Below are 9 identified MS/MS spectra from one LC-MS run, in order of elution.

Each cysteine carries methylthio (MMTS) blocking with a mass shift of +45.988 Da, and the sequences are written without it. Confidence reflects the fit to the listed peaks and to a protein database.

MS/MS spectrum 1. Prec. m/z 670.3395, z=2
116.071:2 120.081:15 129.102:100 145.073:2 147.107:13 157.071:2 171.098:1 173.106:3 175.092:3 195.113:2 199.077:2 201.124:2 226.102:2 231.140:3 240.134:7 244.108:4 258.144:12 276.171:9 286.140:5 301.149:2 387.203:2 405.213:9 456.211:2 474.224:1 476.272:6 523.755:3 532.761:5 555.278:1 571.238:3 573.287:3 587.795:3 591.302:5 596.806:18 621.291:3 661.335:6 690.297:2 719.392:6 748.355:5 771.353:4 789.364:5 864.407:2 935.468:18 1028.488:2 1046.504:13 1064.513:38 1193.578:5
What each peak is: 129.102 y1-H2O, 1064.513 b9, 935.468 y8, 596.806 y10++, 120.081 immonium F, 1046.504 b9-H2O, 258.144 y2-H2O, 276.171 b2, 405.213 b3, 719.392 y6, 476.272 y4, 661.335 prec-H2O++, 532.761 b9++, 1193.578 b10, 591.302 y5, 587.795 y10-H2O++, 573.287 y5-H2O, 523.755 b9-H2O++, 621.291 b5, 387.203 b3-H2O, 864.407 b7, 201.124 int. TV, 474.224 b8-H2O++
Assignment: FKESEKDTVEK
Reliability: 0.99

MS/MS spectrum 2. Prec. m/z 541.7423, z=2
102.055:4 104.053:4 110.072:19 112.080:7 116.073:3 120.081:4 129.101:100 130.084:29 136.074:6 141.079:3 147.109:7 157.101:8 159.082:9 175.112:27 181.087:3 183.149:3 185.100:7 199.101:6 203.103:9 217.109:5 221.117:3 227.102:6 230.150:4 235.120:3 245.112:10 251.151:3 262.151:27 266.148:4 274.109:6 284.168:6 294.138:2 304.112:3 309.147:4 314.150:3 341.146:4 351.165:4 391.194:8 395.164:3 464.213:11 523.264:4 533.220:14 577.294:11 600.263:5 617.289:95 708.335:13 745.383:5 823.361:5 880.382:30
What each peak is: 880.382 y8, 262.151 y2, 708.335 y6, 577.294 y5, 464.213 y4, 203.103 b2, 823.361 y7, 104.053 immonium M
Assignment: TTGDMISDSR
Reliability: 0.99

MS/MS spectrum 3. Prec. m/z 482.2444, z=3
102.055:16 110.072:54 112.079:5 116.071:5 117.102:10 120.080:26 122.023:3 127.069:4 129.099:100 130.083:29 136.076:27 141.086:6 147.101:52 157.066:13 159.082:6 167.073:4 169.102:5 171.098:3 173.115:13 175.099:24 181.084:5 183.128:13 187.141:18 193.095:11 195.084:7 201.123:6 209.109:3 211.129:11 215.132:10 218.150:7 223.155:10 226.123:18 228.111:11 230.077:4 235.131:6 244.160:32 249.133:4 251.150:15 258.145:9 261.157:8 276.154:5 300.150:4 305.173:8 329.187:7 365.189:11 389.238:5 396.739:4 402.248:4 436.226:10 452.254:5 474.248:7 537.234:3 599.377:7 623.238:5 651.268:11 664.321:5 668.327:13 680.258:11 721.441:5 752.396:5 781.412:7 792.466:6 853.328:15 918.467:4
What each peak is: 110.072 immonium H, 120.080 immonium F, 102.055 immonium E, 668.327 y6, 781.412 y7, 218.150 y2, 201.123 y2-NH3, 452.254 y4, 664.321 b6, 918.467 y8
Assignment: VQNNAHISEFSAK
Reliability: 0.90

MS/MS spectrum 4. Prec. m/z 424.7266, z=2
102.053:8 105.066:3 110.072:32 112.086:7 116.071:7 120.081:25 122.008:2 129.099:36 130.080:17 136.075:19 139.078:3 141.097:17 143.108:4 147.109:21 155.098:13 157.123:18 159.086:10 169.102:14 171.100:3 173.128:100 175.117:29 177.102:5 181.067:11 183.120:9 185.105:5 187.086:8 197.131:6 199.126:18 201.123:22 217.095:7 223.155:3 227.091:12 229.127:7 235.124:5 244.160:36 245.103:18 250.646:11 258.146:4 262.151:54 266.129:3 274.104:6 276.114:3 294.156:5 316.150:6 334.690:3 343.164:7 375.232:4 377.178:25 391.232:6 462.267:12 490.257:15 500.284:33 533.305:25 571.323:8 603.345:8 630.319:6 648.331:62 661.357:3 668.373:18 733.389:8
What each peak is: 173.128 a2, 648.331 y6, 262.151 y2, 175.117 y1, 533.305 y5, 201.123 b2, 462.267 y4, 112.086 immonium R-NH3, 630.319 y6-H2O, 316.150 b3, 274.104 int. DAS, 375.232 y3
Assignment: SLDASLSR
Reliability: 0.99

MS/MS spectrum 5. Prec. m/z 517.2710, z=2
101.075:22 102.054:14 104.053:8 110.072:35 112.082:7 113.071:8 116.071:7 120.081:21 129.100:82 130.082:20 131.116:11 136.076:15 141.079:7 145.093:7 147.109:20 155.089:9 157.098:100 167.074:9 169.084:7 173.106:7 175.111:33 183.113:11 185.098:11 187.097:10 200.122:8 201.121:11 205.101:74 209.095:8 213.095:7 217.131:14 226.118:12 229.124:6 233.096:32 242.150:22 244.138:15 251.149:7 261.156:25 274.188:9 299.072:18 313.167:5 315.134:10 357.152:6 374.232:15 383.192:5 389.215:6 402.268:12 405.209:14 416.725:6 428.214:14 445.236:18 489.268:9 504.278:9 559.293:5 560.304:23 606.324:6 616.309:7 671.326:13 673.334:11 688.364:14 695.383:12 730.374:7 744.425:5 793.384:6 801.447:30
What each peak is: 205.101 a2, 233.096 b2, 801.447 y7, 261.156 y2, 560.304 y5, 688.364 y6, 428.214 int. LQAD, 489.268 y4, 104.053 immonium M
Assignment: TMLQADINK
Reliability: 0.99

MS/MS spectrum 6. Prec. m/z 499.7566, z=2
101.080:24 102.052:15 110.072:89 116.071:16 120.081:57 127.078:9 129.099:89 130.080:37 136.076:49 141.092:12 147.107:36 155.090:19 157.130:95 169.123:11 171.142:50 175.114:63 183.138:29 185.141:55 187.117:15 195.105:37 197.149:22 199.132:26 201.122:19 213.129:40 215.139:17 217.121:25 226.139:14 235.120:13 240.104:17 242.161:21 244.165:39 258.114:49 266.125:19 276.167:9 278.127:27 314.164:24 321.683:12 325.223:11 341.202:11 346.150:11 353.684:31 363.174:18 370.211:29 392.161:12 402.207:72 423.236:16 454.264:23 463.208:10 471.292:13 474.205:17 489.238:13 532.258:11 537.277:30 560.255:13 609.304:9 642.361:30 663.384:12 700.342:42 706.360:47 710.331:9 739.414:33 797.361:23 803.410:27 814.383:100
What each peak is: 814.383 y6, 120.081 immonium F, 136.076 immonium Y, 700.342 y5, 537.277 y4, 797.361 y6-NH3, 423.236 y3, 276.167 y2
Assignment: ALNYNFTR
Reliability: 0.99

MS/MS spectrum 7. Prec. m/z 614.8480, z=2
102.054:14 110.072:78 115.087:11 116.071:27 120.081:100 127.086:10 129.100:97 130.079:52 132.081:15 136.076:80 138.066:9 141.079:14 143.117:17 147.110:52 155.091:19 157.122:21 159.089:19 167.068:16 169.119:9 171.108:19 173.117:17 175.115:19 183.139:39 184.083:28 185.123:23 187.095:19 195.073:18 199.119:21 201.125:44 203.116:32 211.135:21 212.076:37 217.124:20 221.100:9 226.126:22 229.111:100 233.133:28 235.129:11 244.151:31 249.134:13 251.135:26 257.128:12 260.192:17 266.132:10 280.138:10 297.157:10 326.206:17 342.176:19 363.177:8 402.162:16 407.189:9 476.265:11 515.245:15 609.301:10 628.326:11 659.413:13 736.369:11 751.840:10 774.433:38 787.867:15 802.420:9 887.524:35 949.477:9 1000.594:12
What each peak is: 147.110 y1, 774.433 y7, 887.524 y8, 342.176 b3, 260.192 y2, 659.413 y6, 1000.594 y9
Assignment: NNLLDTNALLK
Reliability: 0.90

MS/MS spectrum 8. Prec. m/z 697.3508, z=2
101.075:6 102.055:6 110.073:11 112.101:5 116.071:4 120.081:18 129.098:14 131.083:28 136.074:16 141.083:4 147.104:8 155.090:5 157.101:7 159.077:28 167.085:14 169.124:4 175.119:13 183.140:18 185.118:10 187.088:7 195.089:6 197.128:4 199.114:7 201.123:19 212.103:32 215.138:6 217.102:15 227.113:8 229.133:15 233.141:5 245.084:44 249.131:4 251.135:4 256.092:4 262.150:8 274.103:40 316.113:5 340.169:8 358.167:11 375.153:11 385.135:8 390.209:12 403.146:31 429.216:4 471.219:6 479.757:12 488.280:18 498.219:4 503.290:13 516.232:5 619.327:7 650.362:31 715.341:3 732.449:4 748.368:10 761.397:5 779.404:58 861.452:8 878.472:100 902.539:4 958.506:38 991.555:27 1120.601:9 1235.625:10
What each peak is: 878.472 y7, 779.404 y6, 274.103 b3, 650.362 y5, 403.146 b4, 159.077 b2, 131.083 a2, 991.555 y8, 120.081 immonium F, 175.119 y1, 503.290 y4, 390.209 y3, 375.153 a4, 1235.625 y10, 1120.601 y9, 385.135 b4-H2O, 861.452 y7-NH3, 262.150 y2, 102.055 immonium E, 516.232 b5, 761.397 y6-H2O, 316.113 int. ADE, 498.219 b5-H2O, 256.092 b3-H2O
Assignment: SADEIVEFLQSR
Reliability: 0.99

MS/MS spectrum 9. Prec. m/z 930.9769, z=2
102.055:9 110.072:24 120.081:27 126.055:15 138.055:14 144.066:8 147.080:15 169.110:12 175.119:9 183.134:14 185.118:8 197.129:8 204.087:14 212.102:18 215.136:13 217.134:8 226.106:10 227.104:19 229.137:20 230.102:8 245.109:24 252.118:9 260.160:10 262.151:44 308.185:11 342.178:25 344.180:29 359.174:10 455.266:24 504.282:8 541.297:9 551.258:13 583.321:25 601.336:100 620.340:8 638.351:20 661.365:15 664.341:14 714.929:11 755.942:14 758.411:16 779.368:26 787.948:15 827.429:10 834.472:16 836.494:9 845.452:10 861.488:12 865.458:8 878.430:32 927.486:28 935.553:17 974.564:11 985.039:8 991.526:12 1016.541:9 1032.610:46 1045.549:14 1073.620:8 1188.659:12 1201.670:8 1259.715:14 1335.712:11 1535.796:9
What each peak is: 120.081 immonium F, 212.102 b2, 661.365 y5, 861.488 y7, 1188.659 y10, 1335.712 y11, 974.564 y8, 102.055 immonium E, 1535.796 y13, 175.119 y1, 1073.620 y9
Assignment: NPNAEFDVLSLPEFLR
Reliability: 0.90

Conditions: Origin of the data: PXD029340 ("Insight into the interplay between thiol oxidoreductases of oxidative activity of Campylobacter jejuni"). The biological source of the sample is Campylobacter jejuni subsp. jejuni 81116. The study characterises the oxidative Dsb disulfide-bond system of Campylobacter jejuni, combining structural and biochemical work on two monomeric DsbA proteins. Comparative proteomics of periplasmic extracts compared wild-type cells with a double mutant lacking DsbA1 and C8J_1298, with three biological replicates each, to identify Dsb substrates. Sample conditions: strain: 81116; genome: CP000814; material: cells; extract: periplasmic proteins (osmotic shock, TCA precipitation); medium: BHI with 5% fetal bovine serum; time: 16-18 h; setting: microaerobic, 37 °C. Proteolytic enzyme: trypsin. Run on Q Exactive.